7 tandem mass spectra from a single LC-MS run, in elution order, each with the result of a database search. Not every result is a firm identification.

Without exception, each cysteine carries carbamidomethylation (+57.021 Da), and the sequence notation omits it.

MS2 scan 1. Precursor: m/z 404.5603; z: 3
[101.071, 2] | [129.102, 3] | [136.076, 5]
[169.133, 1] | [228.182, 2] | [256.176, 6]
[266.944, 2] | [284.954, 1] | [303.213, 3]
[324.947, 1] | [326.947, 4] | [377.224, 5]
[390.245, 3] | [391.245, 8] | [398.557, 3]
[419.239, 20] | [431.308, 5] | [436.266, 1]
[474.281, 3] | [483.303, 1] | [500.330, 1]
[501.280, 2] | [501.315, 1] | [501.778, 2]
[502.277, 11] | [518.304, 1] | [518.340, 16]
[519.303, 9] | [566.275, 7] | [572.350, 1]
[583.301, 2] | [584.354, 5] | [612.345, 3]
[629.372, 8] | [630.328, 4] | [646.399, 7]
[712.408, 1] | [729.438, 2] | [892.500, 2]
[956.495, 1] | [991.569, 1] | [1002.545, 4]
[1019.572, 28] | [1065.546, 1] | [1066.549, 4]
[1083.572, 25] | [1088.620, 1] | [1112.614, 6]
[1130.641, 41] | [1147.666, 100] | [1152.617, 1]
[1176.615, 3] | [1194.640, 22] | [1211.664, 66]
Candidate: RVYM[+15.9949]QSKRK
P(correct): 99%
Backbone bonds with an ion: 6 of 8
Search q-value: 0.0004
Residues the ladder does not order: R1-V2, R8-K9
Peaks accounted for:
* 101.071 = Q immonium
* 129.102 = y1-18
* 136.076 = Y immonium
* 228.182 = a2
* 256.176 = b2
* 303.213 = y2
* 391.245 = a3
* 398.557 = p-18^3
* 419.239 = b3
* 431.308 = y3
* 500.330 = y4-18
* 501.315 = y4-17
* 502.277 = b4-64
* 518.340 = y4
* 566.275 = b4
* 629.372 = y5-17
* 646.399 = y5
* 729.438 = y6-64
* 892.500 = y7-64
* 956.495 = y7
* 991.569 = y8-64
* 1211.664 = p

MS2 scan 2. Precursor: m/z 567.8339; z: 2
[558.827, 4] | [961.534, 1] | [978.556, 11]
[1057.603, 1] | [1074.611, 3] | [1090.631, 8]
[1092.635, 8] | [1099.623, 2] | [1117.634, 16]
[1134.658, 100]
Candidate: RLYTGRRGR
P(correct): 60%
Peaks accounted for:
* 558.827 = p-18^2
* 961.534 = y8-17
* 978.556 = y8
* 1134.658 = p

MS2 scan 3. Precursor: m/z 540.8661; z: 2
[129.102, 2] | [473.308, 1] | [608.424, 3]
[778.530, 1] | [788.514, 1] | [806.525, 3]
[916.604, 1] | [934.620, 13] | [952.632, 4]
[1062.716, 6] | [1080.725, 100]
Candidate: RIKPLPTKK
P(correct): 90%
Backbone bonds with an ion: 3 of 8
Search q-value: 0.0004
Residues the ladder does not order: R1-L5, P6-T7
Peaks accounted for:
* 129.102 = y1-18
* 473.308 = y4
* 608.424 = b5
* 778.530 = a7
* 788.514 = b7-18
* 806.525 = b7
* 916.604 = b8-18
* 934.620 = b8
* 1080.725 = p

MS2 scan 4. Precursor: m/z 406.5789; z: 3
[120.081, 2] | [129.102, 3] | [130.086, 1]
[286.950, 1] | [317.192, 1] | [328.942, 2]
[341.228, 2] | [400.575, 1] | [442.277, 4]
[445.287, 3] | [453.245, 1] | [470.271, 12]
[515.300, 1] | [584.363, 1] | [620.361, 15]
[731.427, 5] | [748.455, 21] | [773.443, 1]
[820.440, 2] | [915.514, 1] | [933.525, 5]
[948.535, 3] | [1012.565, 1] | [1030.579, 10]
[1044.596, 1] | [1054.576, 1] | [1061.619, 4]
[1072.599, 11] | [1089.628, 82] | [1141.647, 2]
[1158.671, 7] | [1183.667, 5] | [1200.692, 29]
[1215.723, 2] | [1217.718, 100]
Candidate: RLAEFRAARK
P(correct): 99%
Backbone bonds with an ion: 6 of 9
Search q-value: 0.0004
Residues the ladder does not order: F5-R6, R9-K10
Peaks accounted for:
* 120.081 = F immonium
* 129.102 = y1-18
* 130.086 = y1-17
* 341.228 = b3
* 400.575 = p-18^3
* 442.277 = a4
* 445.287 = y4
* 453.245 = b4-17
* 470.271 = b4
* 584.363 = y5-17
* 731.427 = y6-17
* 748.455 = y6
* 773.443 = b6
* 915.514 = b8
* 948.535 = y8
* 1044.596 = y9-17
* 1061.619 = y9
* 1217.718 = p

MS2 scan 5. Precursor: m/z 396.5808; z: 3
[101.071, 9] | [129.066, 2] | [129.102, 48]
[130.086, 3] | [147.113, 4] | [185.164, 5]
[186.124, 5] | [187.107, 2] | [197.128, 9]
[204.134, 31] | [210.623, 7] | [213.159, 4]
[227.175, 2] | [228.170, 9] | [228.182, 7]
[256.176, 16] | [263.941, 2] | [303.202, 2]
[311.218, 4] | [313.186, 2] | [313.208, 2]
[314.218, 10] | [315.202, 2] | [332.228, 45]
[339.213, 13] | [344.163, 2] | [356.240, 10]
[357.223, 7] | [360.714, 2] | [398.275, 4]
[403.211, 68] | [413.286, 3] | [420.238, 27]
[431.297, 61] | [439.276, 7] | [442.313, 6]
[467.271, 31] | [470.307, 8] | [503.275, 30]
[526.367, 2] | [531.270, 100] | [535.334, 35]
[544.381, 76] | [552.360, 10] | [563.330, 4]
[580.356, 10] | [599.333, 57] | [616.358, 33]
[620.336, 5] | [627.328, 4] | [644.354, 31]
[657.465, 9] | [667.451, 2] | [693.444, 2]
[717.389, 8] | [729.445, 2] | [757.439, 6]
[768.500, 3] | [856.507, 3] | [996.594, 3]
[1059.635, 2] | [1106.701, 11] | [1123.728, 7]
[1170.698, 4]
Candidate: RVM[+15.9949]QIIVKGK
P(correct): 99%
Backbone bonds with an ion: 8 of 9
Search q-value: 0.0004
Residues the ladder does not order: R1-V2
Peaks accounted for:
* 101.071 = Q immonium
* 129.102 = y1-18
* 130.086 = y1-17
* 147.113 = y1
* 185.164 = IV-28 internal
* 186.124 = y2-18
* 187.107 = y2-17
* 204.134 = y2
* 213.159 = IV internal
* 227.175 = II internal
* 228.170 = VK internal
* 228.182 = a2
* 256.176 = b2
* 314.218 = y3-18
* 315.202 = y3-17
* 332.228 = y3
* 339.213 = b3-64
* 398.275 = IVKG internal
* 403.211 = b3
* 413.286 = y4-18
* 431.297 = y4
* 467.271 = b4-64
* 503.275 = a4
* 531.270 = b4
* 544.381 = y5
* 580.356 = b5-64
* 616.358 = a5
* 627.328 = b5-17
* 644.354 = b5
* 657.465 = y6
* 693.444 = b6-64
* 729.445 = a6
* 757.439 = b6
* 768.500 = y7-17
* 856.507 = b7

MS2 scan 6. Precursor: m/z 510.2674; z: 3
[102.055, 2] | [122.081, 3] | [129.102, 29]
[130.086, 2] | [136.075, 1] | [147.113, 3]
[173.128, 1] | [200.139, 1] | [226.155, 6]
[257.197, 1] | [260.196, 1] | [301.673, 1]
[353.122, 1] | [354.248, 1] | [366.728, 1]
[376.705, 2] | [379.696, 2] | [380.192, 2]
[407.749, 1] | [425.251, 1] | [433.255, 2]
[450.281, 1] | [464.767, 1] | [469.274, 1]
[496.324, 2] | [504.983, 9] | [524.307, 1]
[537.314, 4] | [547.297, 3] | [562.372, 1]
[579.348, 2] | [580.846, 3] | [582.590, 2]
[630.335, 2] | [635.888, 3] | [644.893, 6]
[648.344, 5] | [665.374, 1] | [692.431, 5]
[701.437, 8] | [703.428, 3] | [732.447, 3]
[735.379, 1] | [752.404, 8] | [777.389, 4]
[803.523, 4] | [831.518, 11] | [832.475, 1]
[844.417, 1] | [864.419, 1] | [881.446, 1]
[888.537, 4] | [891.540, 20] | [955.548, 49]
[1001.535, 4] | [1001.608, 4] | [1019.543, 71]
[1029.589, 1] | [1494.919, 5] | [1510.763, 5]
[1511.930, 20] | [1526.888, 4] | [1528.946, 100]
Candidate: RLYNTESQSFRK
P(correct): 90%
Backbone bonds with an ion: 8 of 11
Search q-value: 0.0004
Residues the ladder does not order: R1-Y3, F10-R11
Peaks accounted for:
* 102.055 = E immonium
* 129.102 = y1-18
* 130.086 = y1-17
* 136.075 = Y immonium
* 147.113 = y1
* 376.705 = y6^2
* 380.192 = b6-18^2
* 433.255 = b3
* 450.281 = y3
* 537.314 = y4
* 547.297 = b4
* 630.335 = b5-18
* 648.344 = b5
* 665.374 = y5
* 735.379 = y6-17
* 752.404 = y6
* 777.389 = b6
* 864.419 = b7
* 881.446 = y7

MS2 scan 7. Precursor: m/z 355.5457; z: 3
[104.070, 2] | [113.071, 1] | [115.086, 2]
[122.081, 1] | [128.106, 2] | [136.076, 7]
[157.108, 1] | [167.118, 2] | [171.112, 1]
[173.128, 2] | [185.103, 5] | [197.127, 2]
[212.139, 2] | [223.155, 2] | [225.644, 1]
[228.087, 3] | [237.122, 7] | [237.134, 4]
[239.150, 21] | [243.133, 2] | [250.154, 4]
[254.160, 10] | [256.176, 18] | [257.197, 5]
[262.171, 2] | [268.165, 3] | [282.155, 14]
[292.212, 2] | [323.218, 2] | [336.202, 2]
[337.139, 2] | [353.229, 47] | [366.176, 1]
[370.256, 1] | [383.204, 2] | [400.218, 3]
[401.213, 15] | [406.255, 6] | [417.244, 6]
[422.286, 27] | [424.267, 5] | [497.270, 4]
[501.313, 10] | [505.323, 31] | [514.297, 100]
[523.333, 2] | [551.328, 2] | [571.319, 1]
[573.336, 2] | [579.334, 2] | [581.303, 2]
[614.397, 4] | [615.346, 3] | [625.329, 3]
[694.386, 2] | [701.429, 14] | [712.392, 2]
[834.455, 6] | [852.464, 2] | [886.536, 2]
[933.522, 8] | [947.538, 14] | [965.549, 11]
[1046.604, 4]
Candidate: VRPPTPREL
P(correct): 99%
Backbone bonds with an ion: 7 of 8
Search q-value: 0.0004
Residues the ladder does not order: R7-E8
Peaks accounted for:
* 225.644 = b4^2
* 239.150 = b2-17
* 243.133 = y2-18
* 254.160 = RP internal
* 256.176 = b2
* 336.202 = b3-17
* 353.229 = b3
* 383.204 = PRE internal
* 400.218 = y3-17
* 417.244 = y3
* 497.270 = y4-17
* 514.297 = y4
* 523.333 = a5
* 551.328 = b5
* 581.303 = PTPRE internal
* 615.346 = y5
* 694.386 = y6-18
* 712.392 = y6
* 933.522 = b8
* 947.538 = y8-18
* 965.549 = y8

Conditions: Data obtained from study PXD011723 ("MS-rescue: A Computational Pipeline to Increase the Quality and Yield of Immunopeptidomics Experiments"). The sample was obtained from Homo sapiens. Conditions of this sample: strain: Jurkat; material: cells; health: T-cell acute lymphoblastic leukemia; treatment: lysis with Triton X-100; dose: 0.113% (w/v); detergent concentration: high relative to critical micelle concentration; extract: HLA class I immunoprecipitation (W6/32); fraction: pooled odd fractions. Digestion protocol: none (no protease). MS used: Orbitrap Fusion Lumos.